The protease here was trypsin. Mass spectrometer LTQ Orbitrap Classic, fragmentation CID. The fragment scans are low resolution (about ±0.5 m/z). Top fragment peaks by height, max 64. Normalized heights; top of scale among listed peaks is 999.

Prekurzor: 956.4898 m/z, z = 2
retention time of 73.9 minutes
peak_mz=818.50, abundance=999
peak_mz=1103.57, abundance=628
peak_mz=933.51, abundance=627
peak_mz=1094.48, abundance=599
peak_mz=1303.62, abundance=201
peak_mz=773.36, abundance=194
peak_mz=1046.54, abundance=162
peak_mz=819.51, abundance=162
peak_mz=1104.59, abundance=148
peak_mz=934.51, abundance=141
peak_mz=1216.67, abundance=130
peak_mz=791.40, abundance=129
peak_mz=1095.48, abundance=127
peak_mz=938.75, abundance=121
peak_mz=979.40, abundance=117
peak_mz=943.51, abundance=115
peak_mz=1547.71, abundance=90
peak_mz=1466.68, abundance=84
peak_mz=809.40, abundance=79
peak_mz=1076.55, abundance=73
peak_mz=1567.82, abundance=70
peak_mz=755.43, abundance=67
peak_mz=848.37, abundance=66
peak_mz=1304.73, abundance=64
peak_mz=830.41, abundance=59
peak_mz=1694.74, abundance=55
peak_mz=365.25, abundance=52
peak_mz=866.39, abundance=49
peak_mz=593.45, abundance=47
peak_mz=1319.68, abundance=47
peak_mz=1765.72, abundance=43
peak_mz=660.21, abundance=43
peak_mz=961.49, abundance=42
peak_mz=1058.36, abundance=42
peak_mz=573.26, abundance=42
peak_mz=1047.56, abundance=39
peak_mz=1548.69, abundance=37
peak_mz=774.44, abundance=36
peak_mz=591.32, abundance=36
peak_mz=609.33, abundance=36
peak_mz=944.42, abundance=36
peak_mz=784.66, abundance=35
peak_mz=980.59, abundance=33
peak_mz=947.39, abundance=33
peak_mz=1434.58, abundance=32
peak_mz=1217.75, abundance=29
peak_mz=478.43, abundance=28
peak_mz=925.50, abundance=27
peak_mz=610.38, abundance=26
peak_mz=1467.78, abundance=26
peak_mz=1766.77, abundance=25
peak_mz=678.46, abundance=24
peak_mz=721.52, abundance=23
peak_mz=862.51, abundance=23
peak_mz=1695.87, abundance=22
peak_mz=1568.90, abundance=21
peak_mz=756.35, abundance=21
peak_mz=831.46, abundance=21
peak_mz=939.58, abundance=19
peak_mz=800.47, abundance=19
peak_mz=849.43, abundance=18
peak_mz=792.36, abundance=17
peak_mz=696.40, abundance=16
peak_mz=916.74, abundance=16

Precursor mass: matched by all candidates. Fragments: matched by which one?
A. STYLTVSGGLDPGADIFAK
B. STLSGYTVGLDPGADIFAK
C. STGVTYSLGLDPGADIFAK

C, STGVTYSLGLDPGADIFAK. The b and y ions that match come to 18 for A, 21 for B and 25 for C.

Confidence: 99%
Ions assigned: 365.25 [y3] | 478.43 [y4] | 591.32 [b6-18] | 593.45 [y5] | 609.33 [b6] | 696.40 [b7] | 721.52 [y7] | 791.40 [b8-18] | 800.47 [y8-18] | 809.40 [b8] | 818.50 [y8] | 819.51 [y8 isotope] | 848.37 [b9-18] | 862.51 [y17(2+)] | 866.39 [b9] | 933.51 [y9] | 934.51 [y9 isotope] | 947.39 [parent-18(2+)] | 961.49 [b10-18] | 979.40 [b10] | 980.59 [b10 isotope] | 1046.54 [y10] | 1047.56 [y10 isotope] | 1076.55 [b11-18] | 1094.48 [b11] | 1095.48 [b11 isotope] | 1103.57 [y11] | 1104.59 [y11 isotope] | 1216.67 [y12] | 1217.75 [y12 isotope] | 1303.62 [y13] | 1304.73 [y13 isotope] | 1319.68 [b14] | 1434.58 [b15] | 1466.68 [y14] | 1467.78 [y14 isotope] | 1547.71 [b16] | 1548.69 [b16 isotope] | 1567.82 [y15] | 1568.90 [y15 isotope] | 1694.74 [b17] | 1695.87 [b17 isotope] | 1765.72 [b18] | 1766.77 [b18 isotope]